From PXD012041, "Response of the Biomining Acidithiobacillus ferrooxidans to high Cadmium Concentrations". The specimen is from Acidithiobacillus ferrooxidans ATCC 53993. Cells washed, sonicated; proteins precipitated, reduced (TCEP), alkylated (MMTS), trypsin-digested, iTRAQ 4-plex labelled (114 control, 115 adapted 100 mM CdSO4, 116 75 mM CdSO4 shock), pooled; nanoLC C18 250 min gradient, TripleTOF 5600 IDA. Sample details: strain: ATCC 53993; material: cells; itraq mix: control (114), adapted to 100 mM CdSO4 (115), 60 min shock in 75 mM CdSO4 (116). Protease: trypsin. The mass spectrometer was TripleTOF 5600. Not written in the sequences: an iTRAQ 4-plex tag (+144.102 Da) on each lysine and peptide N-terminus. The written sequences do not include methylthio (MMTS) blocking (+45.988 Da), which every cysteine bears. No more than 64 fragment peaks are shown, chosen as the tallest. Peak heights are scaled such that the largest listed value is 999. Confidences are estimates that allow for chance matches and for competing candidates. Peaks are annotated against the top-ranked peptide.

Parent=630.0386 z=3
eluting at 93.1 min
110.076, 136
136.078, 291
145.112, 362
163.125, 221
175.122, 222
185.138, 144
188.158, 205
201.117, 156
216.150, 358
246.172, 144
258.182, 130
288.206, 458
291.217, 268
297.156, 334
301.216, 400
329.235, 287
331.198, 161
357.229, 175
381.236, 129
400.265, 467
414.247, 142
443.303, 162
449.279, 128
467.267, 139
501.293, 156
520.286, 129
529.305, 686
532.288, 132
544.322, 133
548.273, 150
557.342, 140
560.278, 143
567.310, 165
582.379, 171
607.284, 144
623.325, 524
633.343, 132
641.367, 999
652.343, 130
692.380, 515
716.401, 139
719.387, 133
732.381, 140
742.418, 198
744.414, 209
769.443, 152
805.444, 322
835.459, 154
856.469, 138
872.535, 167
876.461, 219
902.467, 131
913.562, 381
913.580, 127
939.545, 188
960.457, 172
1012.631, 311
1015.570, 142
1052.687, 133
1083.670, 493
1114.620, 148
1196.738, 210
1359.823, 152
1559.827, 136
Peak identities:
y6: 641.37
b4: 529.31
b5: 692.38
y9: 1083.67
b3: 400.27
y7: 913.56
b1: 216.15
int PAQ: 297.16
b6: 805.44
y8: 1012.63
immonium Y: 136.08
b2: 329.24
y1: 175.12
y10: 1196.74
y11: 1359.82
y5: 544.32
ID: AIAEYLAVKPAQVAR
Est. probability: 0.99
Elemental formula: C81[13C]6H146N22[15N]2O22; Bonds covered: 11 of 14; Neutral mass: 1887.094 Da; Stretches of unproven order: A11-A14